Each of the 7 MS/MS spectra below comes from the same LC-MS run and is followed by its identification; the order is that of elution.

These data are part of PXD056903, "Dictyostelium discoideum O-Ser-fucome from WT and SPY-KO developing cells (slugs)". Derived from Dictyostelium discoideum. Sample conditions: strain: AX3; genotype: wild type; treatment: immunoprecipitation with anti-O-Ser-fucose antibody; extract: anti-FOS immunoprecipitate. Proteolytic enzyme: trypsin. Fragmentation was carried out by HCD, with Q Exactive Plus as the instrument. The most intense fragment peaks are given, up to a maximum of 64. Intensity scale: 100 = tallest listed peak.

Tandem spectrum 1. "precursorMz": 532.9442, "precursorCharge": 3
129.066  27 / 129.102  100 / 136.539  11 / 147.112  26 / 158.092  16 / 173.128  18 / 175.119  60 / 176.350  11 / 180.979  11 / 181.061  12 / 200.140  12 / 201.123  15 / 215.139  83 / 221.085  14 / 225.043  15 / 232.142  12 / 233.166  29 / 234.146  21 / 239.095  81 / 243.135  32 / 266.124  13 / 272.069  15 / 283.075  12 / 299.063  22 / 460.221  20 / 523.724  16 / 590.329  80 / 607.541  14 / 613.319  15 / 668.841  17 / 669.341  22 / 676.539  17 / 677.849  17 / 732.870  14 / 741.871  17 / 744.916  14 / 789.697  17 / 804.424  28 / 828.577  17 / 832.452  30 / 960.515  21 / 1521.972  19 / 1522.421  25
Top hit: LEQQHQEISQSIR at M+1 (very high, 99%)
Chemical formula: C66H110N22O24 | Explained intensity: 37%
What each peak is: 158.092 y1-NH3 | 175.119 y1 | 215.139 a2 | 243.135 b2 | 590.329 y5 | 613.319 y10++ | 668.841 y11-NH3++ | 669.341 y11-NH3++ M+1 | 732.870 y12-H2O++ | 741.871 y12++ | 832.452 y7 | 960.515 y8

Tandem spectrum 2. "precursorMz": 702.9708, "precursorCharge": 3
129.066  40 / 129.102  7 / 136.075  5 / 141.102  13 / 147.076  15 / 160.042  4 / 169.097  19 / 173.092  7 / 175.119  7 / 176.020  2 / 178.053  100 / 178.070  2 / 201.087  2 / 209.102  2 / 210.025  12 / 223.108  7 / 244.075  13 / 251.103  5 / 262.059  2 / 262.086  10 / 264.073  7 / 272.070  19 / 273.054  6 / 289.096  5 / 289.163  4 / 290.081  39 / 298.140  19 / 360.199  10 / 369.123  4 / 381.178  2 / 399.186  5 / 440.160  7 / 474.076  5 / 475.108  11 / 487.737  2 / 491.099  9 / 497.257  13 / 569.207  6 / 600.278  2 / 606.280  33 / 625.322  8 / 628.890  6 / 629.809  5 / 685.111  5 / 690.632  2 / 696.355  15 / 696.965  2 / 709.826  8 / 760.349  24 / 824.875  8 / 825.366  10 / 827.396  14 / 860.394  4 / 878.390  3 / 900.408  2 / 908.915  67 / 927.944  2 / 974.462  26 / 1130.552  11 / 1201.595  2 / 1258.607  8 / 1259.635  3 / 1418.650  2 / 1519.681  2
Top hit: EC(cam)PAETC(cam)GAGVFMAQHANR at M+1 (very high, 99%)
Chemical formula: C85H132N28O29S3 | Explained intensity: 66%
What each peak is: 129.066 GA internal | 141.102 PA-CO internal | 169.097 PA internal | 173.092 AE-CO internal | 175.119 y1 | 201.087 AE internal | 209.102 HA internal | 262.086 a2 | 272.070 b2-H2O | 289.096 C(cam)GA internal | 289.163 y2 | 290.081 b2 | 298.140 PAE internal | 360.199 y3 | 369.123 b3-H2O | 399.186 PAET internal | 440.160 b4-H2O | 487.737 y8++ | 497.257 y4 | 569.207 b5-H2O | 606.280 y17+++ | 625.322 y5 | 629.809 y12++ | 696.355 y6 | 696.965 precursor-NH3+++ | 709.826 y13++ | 760.349 y14++ | 824.875 y15++ | 827.396 y7 | 860.394 y16++ | 900.408 y17-NH3++ | 908.915 y17++ | 974.462 y8 | 1130.552 y10 | 1201.595 y11 | 1258.607 y12 | 1418.650 y13 | 1519.681 y14

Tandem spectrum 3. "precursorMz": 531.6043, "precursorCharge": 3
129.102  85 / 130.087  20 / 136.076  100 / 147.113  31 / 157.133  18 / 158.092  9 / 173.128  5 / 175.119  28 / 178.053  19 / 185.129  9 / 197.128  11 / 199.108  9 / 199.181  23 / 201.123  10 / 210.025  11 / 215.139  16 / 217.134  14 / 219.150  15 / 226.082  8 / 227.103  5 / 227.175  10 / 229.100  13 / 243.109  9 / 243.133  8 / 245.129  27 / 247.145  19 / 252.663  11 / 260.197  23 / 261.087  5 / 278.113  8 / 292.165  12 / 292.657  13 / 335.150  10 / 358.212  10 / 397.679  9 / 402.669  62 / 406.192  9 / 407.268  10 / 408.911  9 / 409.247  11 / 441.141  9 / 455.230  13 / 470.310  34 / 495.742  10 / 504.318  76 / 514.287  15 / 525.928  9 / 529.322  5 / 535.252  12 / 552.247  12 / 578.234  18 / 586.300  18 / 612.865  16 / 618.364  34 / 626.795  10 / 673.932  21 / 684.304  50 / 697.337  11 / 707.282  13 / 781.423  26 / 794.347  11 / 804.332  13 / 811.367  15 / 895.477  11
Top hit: KYYNQNYNPFLK at M+1 (very high, 99%)
Chemical formula: C76H106N18O20 | Explained intensity: 44%
What each peak is: 129.102 y1-H2O | 130.087 y1-NH3 | 136.076 imm. Y | 147.113 y1 | 252.663 y4++ | 260.197 y2 | 292.165 b2 | 358.212 PFL internal | 397.679 b6-NH3++ | 406.192 b6++ | 407.268 y3 | 455.230 b3 | 504.318 y4 | 552.247 b4-NH3 | 618.364 y5 | 697.337 b5 | 781.423 y6 | 794.347 b6-NH3 | 811.367 b6 | 895.477 y7

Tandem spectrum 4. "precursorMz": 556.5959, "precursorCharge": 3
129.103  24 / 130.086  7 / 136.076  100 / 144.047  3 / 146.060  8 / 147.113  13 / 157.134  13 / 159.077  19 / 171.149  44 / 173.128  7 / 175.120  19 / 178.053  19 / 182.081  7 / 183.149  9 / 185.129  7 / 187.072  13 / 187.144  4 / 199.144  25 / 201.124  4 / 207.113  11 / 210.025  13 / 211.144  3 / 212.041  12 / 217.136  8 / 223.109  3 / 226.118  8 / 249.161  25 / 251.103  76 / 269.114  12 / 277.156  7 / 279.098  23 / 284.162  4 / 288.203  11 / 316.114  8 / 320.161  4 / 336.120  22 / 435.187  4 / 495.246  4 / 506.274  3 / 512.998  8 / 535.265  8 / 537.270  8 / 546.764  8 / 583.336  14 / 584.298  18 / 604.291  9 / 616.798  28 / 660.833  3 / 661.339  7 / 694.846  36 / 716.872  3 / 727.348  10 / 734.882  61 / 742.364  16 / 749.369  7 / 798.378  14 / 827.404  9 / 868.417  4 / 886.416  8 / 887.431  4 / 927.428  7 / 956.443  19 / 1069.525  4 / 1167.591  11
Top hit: DYGVYIEEDGHTIR at M+1 (very high, 99%)
Chemical formula: C73H107N19O26 | Explained intensity: 44%
What each peak is: 136.076 imm. Y | 175.120 y1 | 249.161 YI-CO internal | 251.103 a2 | 277.156 YI internal | 279.098 b2 | 288.203 y2 | 320.161 YGV internal | 336.120 b3 | 435.187 b4 | 535.265 y9++ | 583.336 y5 | 616.798 y10++ | 694.846 y12++ | 827.404 y7 | 956.443 y8 | 1069.525 y9

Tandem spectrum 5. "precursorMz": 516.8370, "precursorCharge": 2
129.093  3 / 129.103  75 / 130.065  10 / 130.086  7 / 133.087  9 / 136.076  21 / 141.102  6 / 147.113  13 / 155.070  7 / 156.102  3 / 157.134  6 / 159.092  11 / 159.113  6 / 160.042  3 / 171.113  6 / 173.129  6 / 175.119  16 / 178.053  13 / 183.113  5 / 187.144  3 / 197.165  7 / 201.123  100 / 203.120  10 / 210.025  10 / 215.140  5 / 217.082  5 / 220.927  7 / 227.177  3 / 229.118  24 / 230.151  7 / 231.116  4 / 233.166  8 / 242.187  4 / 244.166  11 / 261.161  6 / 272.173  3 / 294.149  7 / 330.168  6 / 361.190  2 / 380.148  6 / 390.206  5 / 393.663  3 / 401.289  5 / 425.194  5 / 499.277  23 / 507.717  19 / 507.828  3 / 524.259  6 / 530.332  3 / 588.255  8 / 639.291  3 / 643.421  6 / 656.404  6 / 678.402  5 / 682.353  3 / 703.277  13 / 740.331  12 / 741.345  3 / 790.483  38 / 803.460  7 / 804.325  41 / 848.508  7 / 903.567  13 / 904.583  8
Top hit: KIFLELIR at M+1 (high, 90%)
Chemical formula: C50H86N12O11 | Explained intensity: 12%
What each peak is: 175.119 y1 | 242.187 b2 | 401.289 y3 | 507.828 precursor-NH3++ | 530.332 y4 | 643.421 y5 | 790.483 y6 | 903.567 y7

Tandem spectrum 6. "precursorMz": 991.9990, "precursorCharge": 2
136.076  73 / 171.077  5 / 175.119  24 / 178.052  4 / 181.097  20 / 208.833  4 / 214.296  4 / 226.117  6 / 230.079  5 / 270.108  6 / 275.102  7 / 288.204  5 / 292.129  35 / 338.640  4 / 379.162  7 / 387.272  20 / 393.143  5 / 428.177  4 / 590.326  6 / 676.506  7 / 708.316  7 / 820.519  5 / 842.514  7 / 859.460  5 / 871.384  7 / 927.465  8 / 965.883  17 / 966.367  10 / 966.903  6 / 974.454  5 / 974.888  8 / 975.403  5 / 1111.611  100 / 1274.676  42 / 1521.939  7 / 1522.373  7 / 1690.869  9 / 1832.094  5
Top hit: YQSTEVYPGDVIQDVLR at M+1 (very high, 99%)
Chemical formula: C88H136N22O30 | Explained intensity: 68%
What each peak is: 136.076 imm. Y | 175.119 y1 | 270.108 PGD internal | 275.102 b2-NH3 | 288.204 y2 | 292.129 b2 | 379.162 b3 | 387.272 y3 | 708.316 b6 | 842.514 y7 | 871.384 b7 | 1111.611 y10 | 1274.676 y11 | 1690.869 y15

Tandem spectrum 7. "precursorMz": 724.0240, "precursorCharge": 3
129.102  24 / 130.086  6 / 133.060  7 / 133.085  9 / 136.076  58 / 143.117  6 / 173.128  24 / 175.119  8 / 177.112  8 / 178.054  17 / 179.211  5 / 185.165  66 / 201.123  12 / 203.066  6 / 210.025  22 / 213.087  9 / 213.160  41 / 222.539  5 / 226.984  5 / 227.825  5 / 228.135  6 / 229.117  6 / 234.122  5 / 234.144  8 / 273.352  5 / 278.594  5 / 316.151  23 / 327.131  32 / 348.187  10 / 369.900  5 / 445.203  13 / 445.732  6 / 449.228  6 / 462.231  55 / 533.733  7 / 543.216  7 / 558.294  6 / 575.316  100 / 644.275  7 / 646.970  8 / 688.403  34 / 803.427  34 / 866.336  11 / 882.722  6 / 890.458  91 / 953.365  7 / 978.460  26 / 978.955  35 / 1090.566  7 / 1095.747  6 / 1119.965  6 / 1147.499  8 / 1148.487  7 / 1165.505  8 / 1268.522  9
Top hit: IVPDNFNYDSISDIINNSK at M+2 (very high, 99%)
Chemical formula: C95H146N24O34 | Explained intensity: 80%
What each peak is: 129.102 y1-H2O | 130.086 y1-NH3 | 136.076 imm. Y | 173.128 SI-CO internal | 185.165 a2 | 201.123 SI internal | 203.066 DS internal | 213.087 PD internal | 213.160 b2 | 228.135 IN internal | 229.117 DI internal | 234.144 y2 | 316.151 DSI internal | 327.131 PDN internal | 348.187 y3 | 445.203 y4-NH3 | 445.732 y8++ | 462.231 y4 | 558.294 y5-NH3 | 575.316 y5 | 688.403 y6 | 803.427 y7 | 890.458 y8 | 978.460 y17++ | 978.955 y17++ M+1 | 1090.566 y10 | 1147.499 b10-H2O | 1148.487 b10-NH3 | 1165.505 b10